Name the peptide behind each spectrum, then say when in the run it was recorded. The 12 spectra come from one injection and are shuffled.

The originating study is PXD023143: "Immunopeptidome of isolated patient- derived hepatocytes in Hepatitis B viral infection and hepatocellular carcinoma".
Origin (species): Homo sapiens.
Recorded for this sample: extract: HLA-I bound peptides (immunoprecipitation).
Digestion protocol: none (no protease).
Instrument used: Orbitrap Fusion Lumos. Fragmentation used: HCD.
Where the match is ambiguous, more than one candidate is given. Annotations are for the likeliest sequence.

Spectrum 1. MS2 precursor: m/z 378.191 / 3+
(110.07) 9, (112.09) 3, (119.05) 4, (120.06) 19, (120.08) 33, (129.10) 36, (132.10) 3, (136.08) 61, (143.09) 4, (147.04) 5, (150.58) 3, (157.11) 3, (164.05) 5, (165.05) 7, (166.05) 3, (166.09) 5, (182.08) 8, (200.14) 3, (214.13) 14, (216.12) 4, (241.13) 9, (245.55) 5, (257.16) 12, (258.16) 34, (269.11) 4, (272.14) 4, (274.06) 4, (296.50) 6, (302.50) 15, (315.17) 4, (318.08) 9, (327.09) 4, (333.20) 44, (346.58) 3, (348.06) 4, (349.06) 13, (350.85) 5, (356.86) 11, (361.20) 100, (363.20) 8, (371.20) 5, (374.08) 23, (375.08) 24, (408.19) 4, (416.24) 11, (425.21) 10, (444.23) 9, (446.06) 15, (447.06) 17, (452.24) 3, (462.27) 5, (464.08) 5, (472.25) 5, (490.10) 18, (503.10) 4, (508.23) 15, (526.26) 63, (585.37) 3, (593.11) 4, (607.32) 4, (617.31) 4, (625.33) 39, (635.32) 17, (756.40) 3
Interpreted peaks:
- R-NH3 immonium, 112.09
- F immonium, 120.08
- Y immonium, 136.08
- y1, 182.08
- b2, 214.13
- int. TR, 258.16
- y2, 269.11
- a3, 333.20
- parent-CH4SO+++, 356.86
- b3, 361.20
- y3-NH3, 408.19
- y3, 425.21
- b4-CH4SO, 444.23
- b4, 508.23
- y4, 526.26
- y5-H2O, 607.32
- y5, 625.33
First choice: RGFM(ox)VTRSY
Confidence in the match: 99%
Also possible: none
Eluted at 38.6 min

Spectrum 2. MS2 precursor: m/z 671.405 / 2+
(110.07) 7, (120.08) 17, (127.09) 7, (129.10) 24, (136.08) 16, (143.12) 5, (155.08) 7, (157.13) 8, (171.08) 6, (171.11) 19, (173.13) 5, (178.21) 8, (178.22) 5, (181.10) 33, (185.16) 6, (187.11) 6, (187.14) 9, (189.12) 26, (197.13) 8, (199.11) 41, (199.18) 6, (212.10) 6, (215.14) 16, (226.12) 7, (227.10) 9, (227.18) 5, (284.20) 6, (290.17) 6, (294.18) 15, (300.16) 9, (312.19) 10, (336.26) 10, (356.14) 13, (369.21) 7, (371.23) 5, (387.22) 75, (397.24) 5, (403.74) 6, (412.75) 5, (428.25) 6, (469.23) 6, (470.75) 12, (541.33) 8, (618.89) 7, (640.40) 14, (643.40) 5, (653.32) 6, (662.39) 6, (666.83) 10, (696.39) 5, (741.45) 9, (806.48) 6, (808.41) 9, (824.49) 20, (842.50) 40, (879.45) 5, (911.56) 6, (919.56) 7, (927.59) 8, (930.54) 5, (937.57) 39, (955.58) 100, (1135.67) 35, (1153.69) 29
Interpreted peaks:
- y2-H2O, 171.11
- int. PT-H2O, 181.10
- int. TI-CO, 187.14
- y2, 189.12
- int. TI-H2O, 197.13
- int. PT, 199.11
- int. TI, 215.14
- y3, 290.17
- int. LGE, 300.16
- b6-NH3++, 312.19
- y4-H2O, 369.21
- b7++, 371.23
- y4, 387.22
- b8-H2O++, 412.75
- b4, 428.25
- b5, 541.33
- b6, 640.40
- parent-H2O++, 662.39
- b7, 741.45
- b8-H2O, 824.49
- b8, 842.50
- a9, 927.59
- b9-H2O, 937.57
- b9, 955.58
- b11-H2O, 1135.67
- b11, 1153.69
First choice: KLGEIVTTIPTIG
Confidence in the match: 99%
Also possible: none
Eluted at 73.6 min

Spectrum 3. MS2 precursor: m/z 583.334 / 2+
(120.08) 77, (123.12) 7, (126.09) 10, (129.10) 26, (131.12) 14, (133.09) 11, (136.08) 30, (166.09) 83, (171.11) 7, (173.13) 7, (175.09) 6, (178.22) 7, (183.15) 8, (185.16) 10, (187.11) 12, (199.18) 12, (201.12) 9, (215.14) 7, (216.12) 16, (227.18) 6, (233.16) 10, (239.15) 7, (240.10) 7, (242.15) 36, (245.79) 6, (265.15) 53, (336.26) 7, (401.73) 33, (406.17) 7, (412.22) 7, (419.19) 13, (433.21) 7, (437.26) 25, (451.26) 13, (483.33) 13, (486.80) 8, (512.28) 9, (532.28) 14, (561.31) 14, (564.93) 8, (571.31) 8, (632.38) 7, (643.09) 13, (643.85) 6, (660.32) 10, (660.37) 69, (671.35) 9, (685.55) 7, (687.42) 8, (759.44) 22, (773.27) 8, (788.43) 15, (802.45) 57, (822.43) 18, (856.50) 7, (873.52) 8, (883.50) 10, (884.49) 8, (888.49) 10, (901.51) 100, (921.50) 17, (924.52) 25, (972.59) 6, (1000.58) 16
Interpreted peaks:
- F immonium, 120.08
- y1, 166.09
- int. LG, 171.11
- b2, 242.15
- y2, 265.15
- b7++, 401.73
- int. GFDV, 419.19
- int. LGFD, 433.21
- b8++, 451.26
- b4, 483.33
- b6, 687.42
- b7, 802.45
- a8, 873.52
- b8-H2O, 883.50
- b8-NH3, 884.49
- b8, 901.51
- y8, 924.52
- a9, 972.59
- b9, 1000.58
First choice: LQKLGFDVVF
Confidence in the match: 99%
Also possible: none
Eluted at 83.9 min

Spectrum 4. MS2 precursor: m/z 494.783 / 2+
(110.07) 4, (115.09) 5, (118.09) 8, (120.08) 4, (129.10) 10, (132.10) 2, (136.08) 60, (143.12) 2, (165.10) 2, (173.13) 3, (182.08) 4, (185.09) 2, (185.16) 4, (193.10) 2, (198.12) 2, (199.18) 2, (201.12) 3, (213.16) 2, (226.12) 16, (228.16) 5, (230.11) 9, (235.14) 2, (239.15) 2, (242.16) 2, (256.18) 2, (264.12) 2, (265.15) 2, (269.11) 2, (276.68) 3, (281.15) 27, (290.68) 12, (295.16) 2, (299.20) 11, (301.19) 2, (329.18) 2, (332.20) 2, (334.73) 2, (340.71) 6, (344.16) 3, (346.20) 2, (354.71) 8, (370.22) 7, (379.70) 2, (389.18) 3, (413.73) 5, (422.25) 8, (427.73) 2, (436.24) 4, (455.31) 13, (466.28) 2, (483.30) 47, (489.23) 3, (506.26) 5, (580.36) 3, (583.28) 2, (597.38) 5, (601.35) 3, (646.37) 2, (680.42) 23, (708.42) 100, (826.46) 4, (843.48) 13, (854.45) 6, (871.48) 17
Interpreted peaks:
- y1, 118.09
- Y immonium, 136.08
- int. PQ-CO, 198.12
- int. PQ, 226.12
- b2-NH3, 239.15
- b4++, 242.16
- b2, 256.18
- y2, 281.15
- b5++, 290.68
- b6-NH3++, 346.20
- b6++, 354.71
- b3, 370.22
- int. PQY, 389.18
- b7-NH3++, 427.73
- b7++, 436.24
- a4, 455.31
- b4-NH3, 466.28
- b4, 483.30
- y4-NH3, 489.23
- y4, 506.26
- b5, 580.36
- a6, 680.42
- b6, 708.42
- a7, 843.48
- b7-NH3, 854.45
- b7, 871.48
First choice: VRNLPQYV
Confidence in the match: 99%
Also possible: none
Eluted at 49.7 min

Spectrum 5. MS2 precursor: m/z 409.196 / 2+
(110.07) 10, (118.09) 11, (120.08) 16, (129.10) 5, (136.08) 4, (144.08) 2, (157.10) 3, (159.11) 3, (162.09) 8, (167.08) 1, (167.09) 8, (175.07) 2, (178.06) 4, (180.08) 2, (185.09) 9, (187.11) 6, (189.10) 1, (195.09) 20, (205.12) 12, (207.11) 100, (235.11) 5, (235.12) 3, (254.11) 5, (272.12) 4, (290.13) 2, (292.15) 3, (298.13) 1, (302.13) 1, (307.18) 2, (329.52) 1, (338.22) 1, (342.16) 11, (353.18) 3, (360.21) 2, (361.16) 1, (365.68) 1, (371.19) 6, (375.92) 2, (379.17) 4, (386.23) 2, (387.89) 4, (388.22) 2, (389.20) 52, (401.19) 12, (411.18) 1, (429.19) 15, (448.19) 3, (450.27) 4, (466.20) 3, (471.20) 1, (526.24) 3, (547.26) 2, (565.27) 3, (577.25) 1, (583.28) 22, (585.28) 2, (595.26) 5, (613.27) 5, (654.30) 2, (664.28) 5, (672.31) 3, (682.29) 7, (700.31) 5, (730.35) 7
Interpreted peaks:
- H immonium, 110.07
- y1, 118.09
- F immonium, 120.08
- int. PS-CO, 157.10
- int. PS-H2O, 167.08
- int. GH-CO, 167.09
- int. SS, 175.07
- int. PS, 185.09
- y2-H2O, 187.11
- int. GH, 195.09
- y2, 205.12
- a2, 207.11
- b2, 235.11
- int. HP, 235.12
- int. PSS-H2O, 254.11
- int. PSS, 272.12
- y3, 292.15
- b6-H2O++, 298.13
- int. FGH, 342.16
- y7++, 365.68
- y4-H2O, 371.19
- int. GHPS, 379.17
- y4, 389.20
- a4, 401.19
- b4-H2O, 411.18
- b4, 429.19
- y6-H2O, 565.27
- y6, 583.28
- a6, 585.28
- b6-H2O, 595.26
- b6, 613.27
- a7, 672.31
- b7-H2O, 682.29
- b7, 700.31
- y7, 730.35
First choice: SFGHPSSV
Confidence in the match: 99%
Also possible: none
Eluted at 34.5 min

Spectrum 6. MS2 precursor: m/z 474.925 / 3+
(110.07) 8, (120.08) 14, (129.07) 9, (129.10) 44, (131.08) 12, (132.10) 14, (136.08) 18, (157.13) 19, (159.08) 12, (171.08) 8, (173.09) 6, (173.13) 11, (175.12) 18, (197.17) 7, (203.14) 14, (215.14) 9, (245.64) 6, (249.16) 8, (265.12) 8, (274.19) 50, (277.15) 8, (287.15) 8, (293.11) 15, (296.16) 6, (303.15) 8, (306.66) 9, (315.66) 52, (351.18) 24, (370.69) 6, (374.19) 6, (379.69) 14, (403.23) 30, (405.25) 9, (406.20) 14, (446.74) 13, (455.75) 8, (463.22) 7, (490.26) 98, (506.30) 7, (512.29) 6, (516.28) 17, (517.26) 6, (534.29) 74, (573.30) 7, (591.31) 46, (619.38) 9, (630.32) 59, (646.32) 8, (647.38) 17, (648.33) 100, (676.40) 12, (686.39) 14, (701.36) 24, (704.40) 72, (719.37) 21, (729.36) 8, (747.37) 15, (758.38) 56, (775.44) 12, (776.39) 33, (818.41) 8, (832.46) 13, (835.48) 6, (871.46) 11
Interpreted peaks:
- int. GA, 129.07
- int. GT-CO, 131.08
- Y immonium, 136.08
- int. GT, 159.08
- y1, 175.12
- y4++, 245.64
- int. LY-CO, 249.16
- int. YE-CO, 265.12
- y2, 274.19
- int. LY, 277.15
- y5-H2O++, 287.15
- int. YE, 293.11
- y5++, 296.16
- y6-H2O++, 315.66
- y7-H2O++, 351.18
- y8-H2O++, 379.69
- y3, 403.23
- b3, 405.25
- int. LYE, 406.20
- int. YEIG, 463.22
- y4, 490.26
- a4, 506.30
- b4-H2O, 516.28
- b4-NH3, 517.26
- b4, 534.29
- y5-H2O, 573.30
- y5, 591.31
- a5, 619.38
- y6-H2O, 630.32
- b5, 647.38
- y6, 648.33
- a6, 676.40
- b6-H2O, 686.39
- y7-H2O, 701.36
- b6, 704.40
- y7, 719.37
- y8-H2O, 758.38
- b7, 775.44
- y8, 776.39
- b8, 832.46
- y9-H2O, 871.46
First choice: KLYEIGAGTSEVR
Confidence in the match: 99%
Also possible: none
Eluted at 43.7 min

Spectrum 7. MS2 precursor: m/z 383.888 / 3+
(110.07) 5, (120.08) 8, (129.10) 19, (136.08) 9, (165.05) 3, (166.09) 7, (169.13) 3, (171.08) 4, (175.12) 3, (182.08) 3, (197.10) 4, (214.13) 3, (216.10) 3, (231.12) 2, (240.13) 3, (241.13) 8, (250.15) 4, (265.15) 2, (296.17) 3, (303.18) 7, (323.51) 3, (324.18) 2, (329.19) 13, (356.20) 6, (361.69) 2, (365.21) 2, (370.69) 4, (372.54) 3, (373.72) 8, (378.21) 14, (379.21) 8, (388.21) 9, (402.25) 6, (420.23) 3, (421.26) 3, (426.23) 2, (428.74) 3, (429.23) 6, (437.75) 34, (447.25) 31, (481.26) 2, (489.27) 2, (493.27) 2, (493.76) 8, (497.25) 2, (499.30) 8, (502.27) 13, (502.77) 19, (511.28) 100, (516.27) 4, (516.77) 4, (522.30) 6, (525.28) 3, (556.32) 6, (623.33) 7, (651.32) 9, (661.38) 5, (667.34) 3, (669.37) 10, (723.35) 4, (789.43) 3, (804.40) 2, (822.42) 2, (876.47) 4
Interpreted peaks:
- b2-H2O++, 120.08
- y1, 166.09
- int. QS, 216.10
- b2-NH3, 240.13
- y2, 265.15
- parent-NH3+++, 378.21
- y3, 421.26
- y7++, 447.25
- y8-H2O++, 502.27
- y8-NH3++, 502.77
- y8++, 511.28
- y4, 522.30
- y5-NH3, 661.38
- y6-NH3, 789.43
- y7-NH3, 876.47
First choice: KQSQRTRVF
Confidence in the match: 99%
Also possible: none
Eluted at 23.8 min

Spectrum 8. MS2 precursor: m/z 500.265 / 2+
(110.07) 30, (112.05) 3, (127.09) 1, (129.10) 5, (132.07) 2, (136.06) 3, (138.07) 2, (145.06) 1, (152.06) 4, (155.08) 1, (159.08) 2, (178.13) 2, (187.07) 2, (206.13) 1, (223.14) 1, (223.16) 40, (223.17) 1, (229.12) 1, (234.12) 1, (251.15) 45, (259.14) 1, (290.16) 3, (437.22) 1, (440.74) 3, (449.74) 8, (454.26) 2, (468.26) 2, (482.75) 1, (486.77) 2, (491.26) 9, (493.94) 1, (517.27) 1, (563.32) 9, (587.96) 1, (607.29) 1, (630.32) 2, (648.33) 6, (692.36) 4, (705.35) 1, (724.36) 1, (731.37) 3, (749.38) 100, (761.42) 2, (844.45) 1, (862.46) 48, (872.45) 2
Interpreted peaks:
- H immonium, 110.07
- int. GE-CO, 159.08
- int. GE, 187.07
- a2, 223.16
- b2, 251.15
- y2-NH3, 259.14
- b3-H2O, 290.16
- b4, 437.22
- b8++, 440.74
- parent-H2O++, 491.26
- y5, 563.32
- b6-H2O, 607.29
- y6, 692.36
- b7, 724.36
- y7-H2O, 731.37
- y7, 749.38
- y8-H2O, 844.45
- y8, 862.46
First choice: HLGESTVRT
Confidence in the match: 99%
Also possible: none
Eluted at 25.6 min

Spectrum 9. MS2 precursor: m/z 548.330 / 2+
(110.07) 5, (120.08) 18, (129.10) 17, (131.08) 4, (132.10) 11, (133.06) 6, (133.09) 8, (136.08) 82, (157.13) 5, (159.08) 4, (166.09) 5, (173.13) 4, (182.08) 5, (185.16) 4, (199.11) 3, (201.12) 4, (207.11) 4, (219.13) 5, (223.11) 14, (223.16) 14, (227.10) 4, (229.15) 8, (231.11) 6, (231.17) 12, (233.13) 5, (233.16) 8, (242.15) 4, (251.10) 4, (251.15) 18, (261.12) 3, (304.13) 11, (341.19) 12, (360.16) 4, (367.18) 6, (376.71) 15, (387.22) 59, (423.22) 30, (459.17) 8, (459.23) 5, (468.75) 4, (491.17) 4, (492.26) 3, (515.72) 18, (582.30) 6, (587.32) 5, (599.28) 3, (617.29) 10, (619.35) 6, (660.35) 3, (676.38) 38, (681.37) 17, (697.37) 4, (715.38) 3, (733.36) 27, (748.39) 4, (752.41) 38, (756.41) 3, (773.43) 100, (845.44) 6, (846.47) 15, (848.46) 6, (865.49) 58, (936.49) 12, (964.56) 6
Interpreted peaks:
- y1, 132.10
- y2, 231.17
- b6++, 341.19
- b7++, 376.71
- b5, 582.30
- b6, 681.37
- b7, 752.41
- b8-NH3, 848.46
- b8, 865.49
- b9, 964.56
First choice: KQNPNVALVL
Confidence in the match: 98%
Also possible: none
Eluted at 62.4 min

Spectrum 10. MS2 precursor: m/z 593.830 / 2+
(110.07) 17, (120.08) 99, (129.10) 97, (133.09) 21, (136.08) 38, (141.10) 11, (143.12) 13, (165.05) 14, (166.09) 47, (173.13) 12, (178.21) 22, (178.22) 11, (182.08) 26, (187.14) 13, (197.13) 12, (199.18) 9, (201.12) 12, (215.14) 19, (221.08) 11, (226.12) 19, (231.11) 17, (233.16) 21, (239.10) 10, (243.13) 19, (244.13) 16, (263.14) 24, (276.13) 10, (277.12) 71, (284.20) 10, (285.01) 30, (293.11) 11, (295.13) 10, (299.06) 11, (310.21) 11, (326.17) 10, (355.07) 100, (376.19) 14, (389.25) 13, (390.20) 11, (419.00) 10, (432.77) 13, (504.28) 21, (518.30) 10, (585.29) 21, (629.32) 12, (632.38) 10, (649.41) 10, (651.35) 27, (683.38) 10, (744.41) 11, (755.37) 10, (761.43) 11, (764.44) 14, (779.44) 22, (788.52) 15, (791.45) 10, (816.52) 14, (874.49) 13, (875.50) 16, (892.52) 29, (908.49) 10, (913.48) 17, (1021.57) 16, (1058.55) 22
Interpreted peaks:
- F immonium, 120.08
- y1, 166.09
- b2-H2O, 226.12
- b2, 244.13
- y2-H2O, 277.12
- y2, 295.13
- int. DFI, 376.19
- int. FIK, 389.25
- y3-H2O, 390.20
- b4, 504.28
- int. KFIE, 518.30
- b5, 632.38
- y5, 683.38
- b6-H2O, 761.43
- b6, 779.44
- b7-NH3, 875.50
- b8, 1021.57
- y8, 1058.55
First choice: KDFIKFIEF
Confidence in the match: 99%
Also possible: none
Eluted at 79.4 min

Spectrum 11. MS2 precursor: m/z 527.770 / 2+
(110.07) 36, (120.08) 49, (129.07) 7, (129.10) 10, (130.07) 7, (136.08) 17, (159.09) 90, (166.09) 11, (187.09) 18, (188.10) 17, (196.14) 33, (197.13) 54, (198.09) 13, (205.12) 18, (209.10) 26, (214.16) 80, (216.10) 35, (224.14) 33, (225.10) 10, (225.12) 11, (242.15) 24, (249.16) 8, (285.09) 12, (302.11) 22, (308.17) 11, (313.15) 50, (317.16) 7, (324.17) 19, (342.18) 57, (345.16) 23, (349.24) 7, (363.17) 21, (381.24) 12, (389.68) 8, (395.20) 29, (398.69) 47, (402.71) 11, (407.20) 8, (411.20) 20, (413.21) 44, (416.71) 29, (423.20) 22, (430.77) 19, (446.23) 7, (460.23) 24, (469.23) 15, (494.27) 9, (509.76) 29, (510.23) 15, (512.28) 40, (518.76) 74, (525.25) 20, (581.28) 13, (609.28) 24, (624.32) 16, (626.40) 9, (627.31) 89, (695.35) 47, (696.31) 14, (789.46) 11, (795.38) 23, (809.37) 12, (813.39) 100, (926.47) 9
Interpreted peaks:
- H immonium, 110.07
- W immonium, 159.09
- y2, 205.12
- int. AH, 209.10
- a2, 214.16
- b2-H2O, 224.14
- int. HS, 225.10
- b2-NH3, 225.12
- b2, 242.15
- int. WD, 302.11
- int. VAH, 308.17
- y3-H2O, 324.17
- y3, 342.18
- y4-H2O, 395.20
- y7++, 407.20
- b3-NH3, 411.20
- y4, 413.21
- b7-H2O++, 416.71
- int. DVAH, 423.20
- b8-H2O++, 460.23
- b8++, 469.23
- y5-H2O, 494.27
- y5, 512.28
- parent-H2O++, 518.76
- b4-H2O, 525.25
- b5-H2O, 624.32
- y6, 627.31
- b6-H2O, 695.35
- y7-H2O, 795.38
- y7, 813.39
- y8, 926.47
First choice: QLWDVAHSV
Confidence in the match: 99%
Also possible: none
Eluted at 64.9 min

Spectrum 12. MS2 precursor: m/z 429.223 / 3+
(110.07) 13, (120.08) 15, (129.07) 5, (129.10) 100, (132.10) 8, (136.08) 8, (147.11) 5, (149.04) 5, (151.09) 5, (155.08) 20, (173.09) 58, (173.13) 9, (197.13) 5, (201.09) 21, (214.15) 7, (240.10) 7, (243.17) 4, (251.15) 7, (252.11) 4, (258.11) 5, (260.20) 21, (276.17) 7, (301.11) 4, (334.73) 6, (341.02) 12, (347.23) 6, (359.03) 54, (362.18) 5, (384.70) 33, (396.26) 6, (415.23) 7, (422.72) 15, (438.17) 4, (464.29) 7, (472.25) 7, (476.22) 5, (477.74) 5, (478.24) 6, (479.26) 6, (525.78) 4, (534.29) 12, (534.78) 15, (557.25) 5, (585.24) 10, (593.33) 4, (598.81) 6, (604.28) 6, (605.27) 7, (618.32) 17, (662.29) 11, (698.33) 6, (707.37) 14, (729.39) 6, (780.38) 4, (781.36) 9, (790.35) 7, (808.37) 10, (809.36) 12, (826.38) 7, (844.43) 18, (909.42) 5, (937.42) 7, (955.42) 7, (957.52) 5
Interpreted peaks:
- H immonium, 110.07
- F immonium, 120.08
- y1, 132.10
- a2, 173.09
- b2, 201.09
- y2-NH3, 243.17
- y2, 260.20
- int. NEG, 301.11
- y7++, 422.72
- int. HNEG, 438.17
- y4, 464.29
- y8++, 479.26
- y9-H2O++, 534.29
- y9-NH3++, 534.78
- y5, 593.33
- y10-H2O++, 598.81
- y6, 707.37
- y7, 844.43
- y8, 957.52
First choice: AEQLHNEGFKL
Confidence in the match: 99%
Also possible: none
Eluted at 49.7 min